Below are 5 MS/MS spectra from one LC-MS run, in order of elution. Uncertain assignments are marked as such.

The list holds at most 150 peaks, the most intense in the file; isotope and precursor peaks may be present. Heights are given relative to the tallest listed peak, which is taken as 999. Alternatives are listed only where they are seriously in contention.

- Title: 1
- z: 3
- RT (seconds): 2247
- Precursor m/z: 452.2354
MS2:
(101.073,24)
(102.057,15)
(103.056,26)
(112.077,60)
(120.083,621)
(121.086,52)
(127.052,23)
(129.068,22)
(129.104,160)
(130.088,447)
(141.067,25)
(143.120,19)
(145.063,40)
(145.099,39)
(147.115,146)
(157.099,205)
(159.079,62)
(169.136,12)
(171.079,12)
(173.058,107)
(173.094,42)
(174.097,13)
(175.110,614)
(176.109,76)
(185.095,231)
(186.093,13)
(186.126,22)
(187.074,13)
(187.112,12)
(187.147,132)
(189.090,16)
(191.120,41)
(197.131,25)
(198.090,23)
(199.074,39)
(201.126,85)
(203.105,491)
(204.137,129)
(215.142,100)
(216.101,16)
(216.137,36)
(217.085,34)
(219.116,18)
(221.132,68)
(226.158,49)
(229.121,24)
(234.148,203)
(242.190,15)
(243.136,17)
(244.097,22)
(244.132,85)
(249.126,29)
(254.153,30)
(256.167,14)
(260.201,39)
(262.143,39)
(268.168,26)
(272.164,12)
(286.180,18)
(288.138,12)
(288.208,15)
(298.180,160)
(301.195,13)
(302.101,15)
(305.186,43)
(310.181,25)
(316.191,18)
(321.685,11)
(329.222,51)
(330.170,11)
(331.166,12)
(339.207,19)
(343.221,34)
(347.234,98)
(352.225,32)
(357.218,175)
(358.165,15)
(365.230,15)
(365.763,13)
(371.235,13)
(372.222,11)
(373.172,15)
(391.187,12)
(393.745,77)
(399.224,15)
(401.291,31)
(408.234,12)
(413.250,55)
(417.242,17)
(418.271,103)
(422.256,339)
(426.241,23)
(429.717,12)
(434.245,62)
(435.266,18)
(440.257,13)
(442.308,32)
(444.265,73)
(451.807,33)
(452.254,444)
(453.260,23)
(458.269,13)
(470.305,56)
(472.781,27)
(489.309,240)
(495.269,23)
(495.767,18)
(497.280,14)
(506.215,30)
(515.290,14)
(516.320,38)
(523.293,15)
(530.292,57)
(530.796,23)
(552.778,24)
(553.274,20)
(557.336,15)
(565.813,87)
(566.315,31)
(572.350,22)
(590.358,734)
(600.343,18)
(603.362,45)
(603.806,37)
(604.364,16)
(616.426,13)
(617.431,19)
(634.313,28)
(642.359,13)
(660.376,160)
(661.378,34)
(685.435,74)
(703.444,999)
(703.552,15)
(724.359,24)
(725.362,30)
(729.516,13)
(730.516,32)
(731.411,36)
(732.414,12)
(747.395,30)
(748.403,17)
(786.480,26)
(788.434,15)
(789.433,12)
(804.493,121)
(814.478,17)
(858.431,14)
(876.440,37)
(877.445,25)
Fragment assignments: 147.115 y1 +K | 262.143 y2 +D | 391.187 y3 +E | 506.215 y4 +D | 634.313 y5 +K | 747.395 y6 +L | 876.440 y7 +E | 495.269 y8++ +I | 552.778 y9++ +D | 249.126 b2 +FT | 129.104 y1-H2O | 130.088 y1-NH3 | 244.132 y2-H2O | 373.172 y3-H2O | 858.431 y7-H2O | 429.717 y7-H2O++ | 221.132 a2 | 102.057 immonium E | 120.083 immonium F | 121.086 immonium F isotope | 495.767 y8++ isotope | 553.274 y9++ isotope | 748.403 y6 isotope | 877.445 y7 isotope
Best hit: FTDIELKDEDK selected as M+2
Certainty: 0.90

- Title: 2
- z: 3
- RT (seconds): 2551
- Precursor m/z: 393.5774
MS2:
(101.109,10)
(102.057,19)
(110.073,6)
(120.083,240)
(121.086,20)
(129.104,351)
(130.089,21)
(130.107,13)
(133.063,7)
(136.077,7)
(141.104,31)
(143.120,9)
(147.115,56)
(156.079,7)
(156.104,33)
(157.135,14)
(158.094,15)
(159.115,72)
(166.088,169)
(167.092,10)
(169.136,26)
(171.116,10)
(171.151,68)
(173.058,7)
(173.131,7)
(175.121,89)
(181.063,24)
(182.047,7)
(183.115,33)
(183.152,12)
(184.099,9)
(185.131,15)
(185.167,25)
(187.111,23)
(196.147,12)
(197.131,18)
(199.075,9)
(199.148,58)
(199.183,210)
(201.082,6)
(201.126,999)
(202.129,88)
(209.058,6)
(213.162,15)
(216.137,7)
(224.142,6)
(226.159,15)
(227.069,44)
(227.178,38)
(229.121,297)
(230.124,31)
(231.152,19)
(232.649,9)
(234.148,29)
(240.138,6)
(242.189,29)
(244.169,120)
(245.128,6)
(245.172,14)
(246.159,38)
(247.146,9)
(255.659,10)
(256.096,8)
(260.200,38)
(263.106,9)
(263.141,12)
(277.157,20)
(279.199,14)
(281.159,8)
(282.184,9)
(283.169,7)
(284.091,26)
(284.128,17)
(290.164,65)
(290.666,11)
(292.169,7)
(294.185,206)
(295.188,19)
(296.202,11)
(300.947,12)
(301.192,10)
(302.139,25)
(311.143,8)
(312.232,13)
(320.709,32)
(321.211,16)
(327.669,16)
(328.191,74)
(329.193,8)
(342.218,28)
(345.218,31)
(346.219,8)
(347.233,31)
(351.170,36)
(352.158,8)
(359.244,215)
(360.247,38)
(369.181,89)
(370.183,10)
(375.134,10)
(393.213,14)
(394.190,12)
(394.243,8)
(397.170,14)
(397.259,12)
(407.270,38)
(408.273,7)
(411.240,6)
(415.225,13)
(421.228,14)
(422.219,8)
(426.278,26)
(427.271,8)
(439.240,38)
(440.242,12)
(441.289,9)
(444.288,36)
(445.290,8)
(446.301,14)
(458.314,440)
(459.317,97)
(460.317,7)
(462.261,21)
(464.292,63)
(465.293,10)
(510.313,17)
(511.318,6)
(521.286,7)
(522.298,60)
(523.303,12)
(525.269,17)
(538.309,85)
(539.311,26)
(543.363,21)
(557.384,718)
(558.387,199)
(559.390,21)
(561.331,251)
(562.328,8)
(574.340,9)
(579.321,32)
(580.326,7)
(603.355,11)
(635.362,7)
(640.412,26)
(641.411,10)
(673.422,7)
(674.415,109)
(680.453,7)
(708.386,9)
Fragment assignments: 147.115 y1 +K | 244.169 y2 +P | 345.218 y3 +T | 444.288 y4 +V | 640.412 y6 +PV | 320.709 y6++ | 292.169 b2 +KY | 439.240 b3 +F | 538.309 b4 +V | 635.362 b5 +P | 129.104 y1-H2O | 130.089 y1-NH3 | 226.159 y2-H2O | 328.191 y3-NH3 | 426.278 y4-H2O | 421.228 b3-H2O | 521.286 b4-NH3 | 101.109 a1 | 510.313 a4 | 120.083 immonium F | 136.077 immonium Y | 121.086 immonium F isotope | 130.107 y1-H2O isotope | 245.172 y2 isotope | 321.211 y6++ isotope | 329.193 y3-NH3 isotope | 346.219 y3 isotope | 440.242 b3 isotope | 445.290 y4 isotope | 511.318 a4 isotope | 539.311 b4 isotope | 641.411 y6 isotope
Best hit: KYFVPVVTPK selected as M+1
Certainty: 0.90

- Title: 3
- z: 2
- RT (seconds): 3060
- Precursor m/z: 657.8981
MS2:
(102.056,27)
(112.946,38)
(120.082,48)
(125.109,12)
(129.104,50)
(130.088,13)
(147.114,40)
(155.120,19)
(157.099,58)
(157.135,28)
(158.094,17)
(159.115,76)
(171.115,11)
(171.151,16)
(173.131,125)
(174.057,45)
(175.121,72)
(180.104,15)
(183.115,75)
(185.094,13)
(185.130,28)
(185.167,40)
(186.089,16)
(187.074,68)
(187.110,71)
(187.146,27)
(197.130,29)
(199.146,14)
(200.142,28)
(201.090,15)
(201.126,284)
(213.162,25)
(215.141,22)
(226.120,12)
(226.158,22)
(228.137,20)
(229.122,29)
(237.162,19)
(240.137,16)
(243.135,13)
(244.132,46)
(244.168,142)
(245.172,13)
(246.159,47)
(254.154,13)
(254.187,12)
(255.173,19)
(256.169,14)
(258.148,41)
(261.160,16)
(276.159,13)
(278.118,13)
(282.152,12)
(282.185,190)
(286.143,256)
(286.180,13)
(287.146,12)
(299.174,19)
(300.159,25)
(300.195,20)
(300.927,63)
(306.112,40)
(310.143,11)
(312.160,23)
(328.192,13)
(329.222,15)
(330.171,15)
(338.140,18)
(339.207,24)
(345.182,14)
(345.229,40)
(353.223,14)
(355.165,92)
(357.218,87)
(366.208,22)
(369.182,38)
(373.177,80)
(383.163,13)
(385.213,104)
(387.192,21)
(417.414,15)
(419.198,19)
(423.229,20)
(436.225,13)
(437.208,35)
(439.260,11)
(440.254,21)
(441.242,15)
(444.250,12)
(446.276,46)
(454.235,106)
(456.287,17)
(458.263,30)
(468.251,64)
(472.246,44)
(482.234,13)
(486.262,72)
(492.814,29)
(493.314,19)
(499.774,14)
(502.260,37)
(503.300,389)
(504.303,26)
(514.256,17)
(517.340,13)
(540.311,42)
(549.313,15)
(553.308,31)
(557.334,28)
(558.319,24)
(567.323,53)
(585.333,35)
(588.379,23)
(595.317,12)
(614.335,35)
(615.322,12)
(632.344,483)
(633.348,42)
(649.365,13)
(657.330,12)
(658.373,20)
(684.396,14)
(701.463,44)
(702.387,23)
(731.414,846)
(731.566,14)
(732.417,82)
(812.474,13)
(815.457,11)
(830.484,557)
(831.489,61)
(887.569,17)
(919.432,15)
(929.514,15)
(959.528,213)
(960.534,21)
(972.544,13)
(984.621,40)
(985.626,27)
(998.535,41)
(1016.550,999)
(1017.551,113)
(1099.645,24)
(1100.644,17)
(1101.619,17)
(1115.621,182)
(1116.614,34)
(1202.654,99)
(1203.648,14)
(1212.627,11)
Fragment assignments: 147.114 y1 +K | 517.340 y5 | 588.379 y6 +A | 701.463 y7 +I | 887.569 y9 +SV | 984.621 y10 +P | 492.814 y10++ | 1099.645 y11 +D | 215.141 b2 +LT | 330.171 b3 +D | 514.256 b5 +PS | 129.104 y1-H2O | 130.088 y1-NH3 | 286.180 y6-NH3++ | 197.130 b2-H2O | 312.160 b3-H2O | 595.317 b6-H2O | 187.146 a2 | 486.262 a5 | 493.314 y10++ isotope | 985.626 y10 isotope | 1100.644 y11 isotope
Best hit: LTDPSVIAGTIVK selected as M+1
Certainty: 0.80

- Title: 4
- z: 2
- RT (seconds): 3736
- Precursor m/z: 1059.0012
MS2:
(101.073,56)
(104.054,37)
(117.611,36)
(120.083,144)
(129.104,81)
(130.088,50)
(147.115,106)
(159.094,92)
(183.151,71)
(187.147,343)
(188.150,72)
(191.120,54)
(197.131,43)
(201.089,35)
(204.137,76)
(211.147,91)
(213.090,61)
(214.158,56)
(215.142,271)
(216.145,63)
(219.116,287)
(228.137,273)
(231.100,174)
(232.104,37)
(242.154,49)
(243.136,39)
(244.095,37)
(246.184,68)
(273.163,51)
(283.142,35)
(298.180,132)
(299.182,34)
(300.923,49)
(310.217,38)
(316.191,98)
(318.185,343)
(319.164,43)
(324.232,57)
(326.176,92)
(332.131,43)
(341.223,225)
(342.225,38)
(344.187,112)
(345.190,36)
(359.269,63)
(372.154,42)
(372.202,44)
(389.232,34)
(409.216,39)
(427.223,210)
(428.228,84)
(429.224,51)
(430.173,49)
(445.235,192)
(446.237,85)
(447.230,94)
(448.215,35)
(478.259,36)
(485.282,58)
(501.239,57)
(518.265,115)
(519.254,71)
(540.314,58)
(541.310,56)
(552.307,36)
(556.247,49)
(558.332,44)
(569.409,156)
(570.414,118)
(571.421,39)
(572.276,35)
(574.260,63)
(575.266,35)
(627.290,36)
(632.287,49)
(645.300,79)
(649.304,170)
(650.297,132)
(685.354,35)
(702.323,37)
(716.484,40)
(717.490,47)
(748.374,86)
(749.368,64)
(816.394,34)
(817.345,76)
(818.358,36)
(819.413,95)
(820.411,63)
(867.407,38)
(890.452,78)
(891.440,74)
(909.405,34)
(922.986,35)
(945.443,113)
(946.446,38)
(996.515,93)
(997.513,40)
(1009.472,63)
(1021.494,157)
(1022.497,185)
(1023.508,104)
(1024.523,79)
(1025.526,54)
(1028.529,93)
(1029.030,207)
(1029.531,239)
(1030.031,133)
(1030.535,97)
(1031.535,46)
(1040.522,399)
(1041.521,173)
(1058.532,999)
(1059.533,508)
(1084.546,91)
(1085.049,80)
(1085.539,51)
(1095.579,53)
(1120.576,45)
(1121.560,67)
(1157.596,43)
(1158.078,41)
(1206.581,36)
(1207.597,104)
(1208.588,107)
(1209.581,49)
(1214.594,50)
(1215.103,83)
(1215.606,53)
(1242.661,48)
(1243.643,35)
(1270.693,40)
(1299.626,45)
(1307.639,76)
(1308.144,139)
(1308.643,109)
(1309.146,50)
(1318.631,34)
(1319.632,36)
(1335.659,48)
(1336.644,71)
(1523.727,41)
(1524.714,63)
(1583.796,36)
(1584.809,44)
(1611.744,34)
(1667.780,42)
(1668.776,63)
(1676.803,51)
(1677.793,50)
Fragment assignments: 147.115 y1 +K | 204.137 y2 +G | 447.230 y4 +EN | 518.265 y5 +A | 649.304 y6 +M | 748.374 y7 +V | 819.413 y8 +A | 890.452 y9 +A | 1021.494 y10 +M | 1207.597 y12 +SV | 1335.659 y13 +Q | 1523.727 y15 +GM | 1667.780 y17 +GS | 219.116 b2 +FA | 318.185 b3 +V | 909.405 b9 | 129.104 y1-H2O | 130.088 y1-NH3 | 501.239 y5-NH3 | 1318.631 y13-NH3 | 191.120 a2 | 242.154 int AAV | 332.131 int MAE | 372.154 int AENG | 101.073 immonium Q | 104.054 immonium M | 120.083 immonium F | 820.411 y8 isotope | 1022.497 y10 isotope | 1023.508 y10 2nd isotope | 1319.632 y13-NH3 isotope | 1668.776 y17 isotope
Best hit: FAVMGSGMQSVMAAVMAENGK selected as M+1
Certainty: 0.98

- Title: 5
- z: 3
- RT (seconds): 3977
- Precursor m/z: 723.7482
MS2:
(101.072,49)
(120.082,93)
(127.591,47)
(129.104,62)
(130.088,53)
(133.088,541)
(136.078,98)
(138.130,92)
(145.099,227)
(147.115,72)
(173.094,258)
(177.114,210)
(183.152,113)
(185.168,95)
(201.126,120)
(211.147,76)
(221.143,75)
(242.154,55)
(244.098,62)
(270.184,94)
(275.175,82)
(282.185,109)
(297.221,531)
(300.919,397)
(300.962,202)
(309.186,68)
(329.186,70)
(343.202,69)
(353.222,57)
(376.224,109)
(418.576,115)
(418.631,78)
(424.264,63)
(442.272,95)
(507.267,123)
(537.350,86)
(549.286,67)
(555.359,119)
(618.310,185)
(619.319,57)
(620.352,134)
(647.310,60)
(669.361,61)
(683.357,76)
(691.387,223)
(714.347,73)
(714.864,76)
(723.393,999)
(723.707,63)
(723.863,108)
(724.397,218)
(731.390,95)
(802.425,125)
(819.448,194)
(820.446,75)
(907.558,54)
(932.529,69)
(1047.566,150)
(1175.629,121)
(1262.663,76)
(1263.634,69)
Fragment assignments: 147.115 y1 +K | 275.175 y3 +GA | 376.224 y4 +T | 507.267 y5 +M | 620.352 y6 +L | 691.387 y7 +A | 819.448 y8 +Q | 932.529 y9 +I | 1047.566 y10 +D | 1175.629 y12 +GA | 1262.663 y13 +S | 173.094 b2 +TA | 329.186 b4 +VG | 442.272 b5 +L | 555.359 b6 +L | 129.104 y1-H2O | 130.088 y1-NH3 | 201.126 y2-NH3 | 802.425 y8-NH3 | 424.264 b5-H2O | 537.350 b6-H2O | 145.099 a2 | 244.098 int GAD | 270.184 int VGL | 282.185 int PIA | 343.202 int IAAS | 353.222 int PIAA | 101.072 immonium Q | 820.446 y8 isotope
Best hit: TAVGLLPIAASGADIQALMTGAK
Certainty: 0.99
Mass error: +16.2 ppm; Termini: one end was not made by the enzyme

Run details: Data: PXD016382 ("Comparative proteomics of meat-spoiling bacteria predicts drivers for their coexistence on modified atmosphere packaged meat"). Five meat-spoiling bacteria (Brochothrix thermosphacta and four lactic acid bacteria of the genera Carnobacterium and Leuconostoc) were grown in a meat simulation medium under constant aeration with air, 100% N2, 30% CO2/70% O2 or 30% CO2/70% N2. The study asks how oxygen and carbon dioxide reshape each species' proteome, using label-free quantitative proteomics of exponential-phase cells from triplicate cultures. Recorded for this sample: material: bacterial cells; medium: meat simulation medium; time: exponential growth phase. Enzyme used for proteolysis: trypsin. Acquired on Q Exactive HF-X with HCD.